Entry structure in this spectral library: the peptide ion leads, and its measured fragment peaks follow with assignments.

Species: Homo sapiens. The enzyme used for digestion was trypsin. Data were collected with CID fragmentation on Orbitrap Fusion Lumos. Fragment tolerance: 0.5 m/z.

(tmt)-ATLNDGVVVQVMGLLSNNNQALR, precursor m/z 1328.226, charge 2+
487.32 63
515.30 72 b3
629.37 116 b4
630.35 39 b4 13C
672.44 45
727.36 43 b5-NH3
744.37 919 b5
745.38 411 b5 13C
801.36 129 b6
802.37 37 b6 13C
872.42 78 a7
873.50 55
883.40 42 b7-NH3
899.47 40 y8-NH3
900.43 323 b7
901.43 132 b7 13C
916.41 224 y8
917.40 131 y8 13C
999.50 339 b8
1000.43 260 b8 13C
1029.45 154 y9
1030.54 146
1098.59 252 b9
1099.57 199 b9 13C
1142.55 55 y10
1182.65 53 y11-NH3
1198.44 41
1199.59 251 y11
1200.62 254
1226.67 205 b10
1227.60 209
1281.76 62
1298.72 40
1319.87 60
1429.66 172 y13
1430.61 213
1431.69 40
1456.70 133 b12
1457.66 122 b12 13C
1513.68 39 b13
1514.58 47
1540.75 106 y14-NH3
1541.77 57 y14-NH3 13C
1557.70 214 y14
1558.76 290
1626.86 130 b14
1627.81 130 b14 13C
1628.61 39
1656.77 249 y15
1657.78 357
1658.73 81
1680.67 39
1739.78 132
1740.88 178
1741.81 44
1755.80 218 y16
1756.79 263 y16 13C
1757.91 58
1855.87 39
1894.92 70 y18-NH3
1895.93 136
1911.93 477 y18
1912.90 999
1913.88 231
Probability correct: 0.95

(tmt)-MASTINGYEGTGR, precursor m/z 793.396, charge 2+
322.43 184
376.31 322
388.60 179
390.24 349 y4
432.30 274 b2
459.25 294
486.73 186
506.22 144
513.38 210
519.36 186 y5 or b3
585.33 165
586.08 241
600.86 265
602.17 172
620.25 338 b4
630.91 139
671.16 141
689.74 181
705.32 162
710.73 256
712.15 160
714.26 160
715.47 342 b5-H2O
722.24 141
739.37 999 y7
741.92 188
757.16 138
764.27 296
765.48 175
771.95 192
775.58 315
784.39 389 precursor-H2O++
785.20 237
816.55 138
843.41 182
847.47 447 b6
848.53 729
871.08 176
874.20 329
927.45 228
949.90 138
952.75 143
964.35 165
966.48 180 y9
967.68 139 y9 13C
971.57 195
1006.32 153
1024.60 161
1039.52 300
1040.70 138
1043.41 154
1056.57 178
1057.42 189
1067.57 195 y10 or b8
1113.23 138
1196.56 395 b9
1197.62 155 b9 13C
1200.51 362
1225.67 240 y12
1356.50 156
1358.60 307
1428.54 366
1429.64 366
1430.78 163
Probability correct: 0.99

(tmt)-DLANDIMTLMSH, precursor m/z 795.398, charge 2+
376.23 392
457.42 196
480.45 200
485.23 199
491.30 298
504.35 225
505.14 200
512.84 238
543.47 301
586.51 257
588.07 405 y5
595.72 216
600.23 552
602.24 232
648.08 238
649.15 424
670.15 462
673.54 223
674.35 255
677.78 192
678.53 225
680.49 262
713.40 194
719.20 203 y6
720.46 246
730.44 362
739.05 194
746.32 230
758.48 611 b5
759.37 711
770.49 185
773.16 190
777.82 408
778.49 504
779.34 191
781.16 483
787.29 356
832.37 297 y7
871.26 600 b6
872.38 622
918.79 229
930.38 351
964.39 182
982.25 721
983.95 330
1002.51 528 b7
1003.46 540
1014.68 230
1085.35 228 b8-H2O
1086.42 694
1108.54 222
1115.18 279
1199.62 411
1216.57 368 b9
1217.63 484
1247.46 287
1347.56 230 b10
1348.65 587
1349.44 206
1407.51 256
1417.68 316
1433.56 210
1434.48 385 b11
1435.58 999
Probability correct: 0.99